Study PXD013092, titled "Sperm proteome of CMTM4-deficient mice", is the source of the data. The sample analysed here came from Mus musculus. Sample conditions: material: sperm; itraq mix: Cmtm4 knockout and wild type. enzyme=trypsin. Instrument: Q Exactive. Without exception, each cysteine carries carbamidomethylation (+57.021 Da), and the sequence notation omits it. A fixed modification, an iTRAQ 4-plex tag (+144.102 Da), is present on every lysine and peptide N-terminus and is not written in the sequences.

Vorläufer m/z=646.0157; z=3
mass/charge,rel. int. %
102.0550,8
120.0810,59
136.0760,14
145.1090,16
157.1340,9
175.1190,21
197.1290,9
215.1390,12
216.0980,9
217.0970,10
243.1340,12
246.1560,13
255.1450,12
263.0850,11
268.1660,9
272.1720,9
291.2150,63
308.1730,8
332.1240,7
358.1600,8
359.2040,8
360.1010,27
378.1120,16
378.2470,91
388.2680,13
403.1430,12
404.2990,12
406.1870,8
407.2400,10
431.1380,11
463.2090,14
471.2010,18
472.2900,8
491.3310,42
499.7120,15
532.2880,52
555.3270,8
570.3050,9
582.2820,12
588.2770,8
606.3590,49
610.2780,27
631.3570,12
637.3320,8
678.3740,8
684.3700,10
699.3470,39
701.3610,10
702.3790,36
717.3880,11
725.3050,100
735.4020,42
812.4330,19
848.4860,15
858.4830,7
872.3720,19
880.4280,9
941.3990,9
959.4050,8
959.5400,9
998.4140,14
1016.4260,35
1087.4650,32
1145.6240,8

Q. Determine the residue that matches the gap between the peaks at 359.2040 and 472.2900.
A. That is a gap of 113.0860, so it matches leucine or isoleucine (L/I) (residue mass 113.0841).

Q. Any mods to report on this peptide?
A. None.

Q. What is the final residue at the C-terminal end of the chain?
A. Arginine, R.

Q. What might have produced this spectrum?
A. VDLTEFQTNLVPYPR - 0.99

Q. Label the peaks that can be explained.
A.
* 175.1190 = y_1
* 272.1720 = y_2
* 532.2880 = y_4
* 631.3570 = y_5
* 858.4830 = y_7
* 959.5400 = y_8
* 359.2040 = b_2
* 472.2900 = b_3
* 702.3790 = b_5
* 255.1450 = y_2-17
* 555.3270 = b_4-18
* 684.3700 = b_5-18
* 102.0550 = immonium E
* 120.0810 = immonium F
* 136.0760 = immonium Y
* 145.1090 = tag ion

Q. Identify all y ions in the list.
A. y1, y2, y4, y5, y7 and y8.

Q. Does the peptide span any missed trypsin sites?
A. Zero.